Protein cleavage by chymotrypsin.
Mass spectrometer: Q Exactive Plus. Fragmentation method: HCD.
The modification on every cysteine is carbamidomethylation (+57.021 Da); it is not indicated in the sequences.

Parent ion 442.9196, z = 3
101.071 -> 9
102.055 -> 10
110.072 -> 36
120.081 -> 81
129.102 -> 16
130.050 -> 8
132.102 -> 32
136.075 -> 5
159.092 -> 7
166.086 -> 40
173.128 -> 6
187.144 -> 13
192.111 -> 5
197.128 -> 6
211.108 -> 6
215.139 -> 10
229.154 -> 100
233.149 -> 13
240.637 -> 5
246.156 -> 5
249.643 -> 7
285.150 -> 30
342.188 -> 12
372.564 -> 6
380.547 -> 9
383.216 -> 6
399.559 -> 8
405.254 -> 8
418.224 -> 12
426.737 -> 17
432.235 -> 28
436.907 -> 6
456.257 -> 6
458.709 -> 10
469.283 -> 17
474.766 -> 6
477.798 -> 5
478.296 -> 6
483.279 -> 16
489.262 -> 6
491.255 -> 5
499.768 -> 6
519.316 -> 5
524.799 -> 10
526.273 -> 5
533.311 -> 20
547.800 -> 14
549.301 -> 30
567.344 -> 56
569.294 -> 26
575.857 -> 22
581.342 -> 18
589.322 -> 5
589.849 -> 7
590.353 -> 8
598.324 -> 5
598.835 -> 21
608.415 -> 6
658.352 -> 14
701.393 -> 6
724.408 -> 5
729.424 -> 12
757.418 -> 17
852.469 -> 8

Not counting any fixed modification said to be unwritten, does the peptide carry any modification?
No, none to report.

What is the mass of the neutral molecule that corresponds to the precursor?
1325.737 Da. Working: subtract the proton mass 1.00728 from the m/z, then multiply by 3.

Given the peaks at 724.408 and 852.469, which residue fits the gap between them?
The separation is 128.061, consistent with glutamine (Q) at residue mass 128.059.

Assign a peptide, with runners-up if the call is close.
KNREPVQLETL
Confidence: very likely

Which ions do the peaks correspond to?
101.071 → immonium Q
102.055 → immonium E
132.102 → y1+
215.139 → y2-H2O+
233.149 → y2+
418.224 → b7-NH3++
426.737 → b7++
474.766 → b8-NH3++
483.279 → b8++
547.800 → b9++
589.322 → b10-H2O++
598.324 → b10++
724.408 → b6+
852.469 → b7+

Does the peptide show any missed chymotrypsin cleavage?
Yes, 1; the enzyme did not cut after L8.

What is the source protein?
Small nuclear ribonucleoprotein Sm D1 (SNRPD1, P62314), residues 48 to 58.